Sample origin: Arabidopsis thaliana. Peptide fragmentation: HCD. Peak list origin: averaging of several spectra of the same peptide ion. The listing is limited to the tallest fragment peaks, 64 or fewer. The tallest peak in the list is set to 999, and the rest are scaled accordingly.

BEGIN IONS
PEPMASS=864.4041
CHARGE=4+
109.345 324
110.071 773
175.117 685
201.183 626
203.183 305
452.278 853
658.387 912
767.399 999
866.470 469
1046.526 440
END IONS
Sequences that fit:
#1 (+304.21)-FWEVIC(+57.02)GEHGIDQTGQSC(+57.02)GDTDLQLER (prob. 60%)
#2 anything else (prob. 40%)
Annotated peaks:
175.117  y1
658.387  y5
1046.526  y9
452.278  b1
767.399  b3
866.470  b4
110.071  imm H